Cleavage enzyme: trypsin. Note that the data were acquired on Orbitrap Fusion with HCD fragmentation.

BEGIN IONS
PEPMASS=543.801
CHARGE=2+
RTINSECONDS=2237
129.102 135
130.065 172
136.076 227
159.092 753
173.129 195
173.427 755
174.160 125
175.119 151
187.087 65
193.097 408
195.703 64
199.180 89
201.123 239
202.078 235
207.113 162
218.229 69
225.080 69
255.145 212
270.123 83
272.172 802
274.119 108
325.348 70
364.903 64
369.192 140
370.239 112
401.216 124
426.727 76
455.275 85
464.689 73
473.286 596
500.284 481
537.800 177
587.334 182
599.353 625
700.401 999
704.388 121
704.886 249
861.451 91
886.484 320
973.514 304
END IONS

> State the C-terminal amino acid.
Arginine, written R.

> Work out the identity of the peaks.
{"159.092": "imm W", "173.129": "a2", "175.119": "y1", "201.123": "b2", "255.145": "y2-NH3", "272.172": "y2", "274.119": "int. SW", "369.192": "b3-H2O", "401.216": "y3", "500.284": "y4", "599.353": "y5", "700.401": "y6", "886.484": "y7", "973.514": "y8"}

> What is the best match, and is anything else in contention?
LSWTVVEPR
ID confidence: 99%
Close rivals: none found

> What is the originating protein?
Titin isoform X1 (ttn.2, A0A1S3PNJ9, Salmo salar), residues 23292 to 23300 (other genes whose proteins hold it: 1).

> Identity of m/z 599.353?
For m/z 599.353, the assignment is y5: the last 5 residues (VVEPR), charge 1+.